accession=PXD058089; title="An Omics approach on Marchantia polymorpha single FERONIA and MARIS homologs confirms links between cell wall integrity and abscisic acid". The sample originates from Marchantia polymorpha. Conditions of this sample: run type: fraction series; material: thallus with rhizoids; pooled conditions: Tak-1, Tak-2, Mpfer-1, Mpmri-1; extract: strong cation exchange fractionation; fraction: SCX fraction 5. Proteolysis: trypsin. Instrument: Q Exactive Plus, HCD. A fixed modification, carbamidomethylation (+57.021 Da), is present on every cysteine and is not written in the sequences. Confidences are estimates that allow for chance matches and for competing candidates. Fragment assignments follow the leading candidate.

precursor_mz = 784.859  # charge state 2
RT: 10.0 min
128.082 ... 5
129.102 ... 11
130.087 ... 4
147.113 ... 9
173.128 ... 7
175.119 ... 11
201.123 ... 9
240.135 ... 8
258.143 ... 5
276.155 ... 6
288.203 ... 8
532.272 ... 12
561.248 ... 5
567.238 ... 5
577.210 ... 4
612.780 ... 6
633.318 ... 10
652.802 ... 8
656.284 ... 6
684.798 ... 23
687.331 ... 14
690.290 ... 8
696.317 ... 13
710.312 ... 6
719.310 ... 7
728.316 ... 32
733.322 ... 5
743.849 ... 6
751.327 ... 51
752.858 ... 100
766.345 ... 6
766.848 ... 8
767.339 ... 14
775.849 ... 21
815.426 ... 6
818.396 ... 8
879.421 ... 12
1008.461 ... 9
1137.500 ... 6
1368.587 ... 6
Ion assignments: 147.11 -> y1 +K | 276.16 -> y2 +E | 567.24 -> y5 +SGM[Oxidation] | 751.33 -> y7 +PS | 879.42 -> y8 +K | 1008.46 -> y9 +E | 1137.50 -> y10 +E | 612.78 -> y11 2+ +S | 656.28 -> y12 2+ +S | 1368.59 -> y13 +G | 684.80 -> y13 2+ | 728.32 -> y14 2+ +S | 201.12 -> b2 +LS | 258.14 -> b3 +G | 561.25 -> b6 +SSE | 690.29 -> b7 +E | 818.40 -> b8 +K | 129.10 -> y1-H2O | 130.09 -> y1-NH3 | 687.33 -> y7-CH4SO | 733.32 -> y7-H2O | 815.43 -> y8-CH4SO | 652.80 -> y13-CH4SO 2+ | 696.32 -> y14-CH4SO 2+ | 719.31 -> y14-H2O 2+ | 240.14 -> b3-H2O | 173.13 -> a2 | 752.86 -> prec-CH4SO 2+ | 775.85 -> prec-H2O 2+
Peptide matches:
- LSGSSEEKPSSGM[Oxidation]EK | 99%
Modified residues: oxidation on M13
Molecular formula: C62H105N17O28S
Theoretical neutral mass: 1567.7036 Da
Bond coverage: 11 of 14
Species: Marchantia polymorpha
Order not fixed by the main ion series: P9-S10, S11-M13